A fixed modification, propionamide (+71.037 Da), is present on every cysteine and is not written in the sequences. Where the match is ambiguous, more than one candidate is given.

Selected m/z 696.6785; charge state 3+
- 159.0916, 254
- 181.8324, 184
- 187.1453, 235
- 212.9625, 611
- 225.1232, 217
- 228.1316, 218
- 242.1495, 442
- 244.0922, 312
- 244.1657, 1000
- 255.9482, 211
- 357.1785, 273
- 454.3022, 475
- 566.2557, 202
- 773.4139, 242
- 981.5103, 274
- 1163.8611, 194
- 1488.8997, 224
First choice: IQDWQSM[Oxidation]YQSTHIPIPK
P(correct): 90%
Theoretical neutral mass: 2087.0146 Da
Share of listed intensity explained: 53%
Bonds covered: 4 of 16
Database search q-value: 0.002
Source protein: WASH complex subunit 5 (WASHC5, A0A3Q1MD22)
Organism: Bos taurus
Neutral mass: 2087.014 Da
Order not shown by the fragments: I1-Q2, W4-I13, P14-I15, P16-K17
Fragment ions: y2 (244.17), y4 (454.30), b2 (242.15), b3 (357.18), b2-NH3 (225.12), QD internal (244.09), W immonium (159.09)

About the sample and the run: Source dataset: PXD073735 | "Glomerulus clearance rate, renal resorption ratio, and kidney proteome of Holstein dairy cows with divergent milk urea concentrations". Source species: Bos taurus. Recorded for this sample: strain: German Holstein; material: kidney cortex and medulla; medium: total mixed ration, 15% crude protein. Digestion was done with trypsin. Acquisition instrument: Q Exactive HF.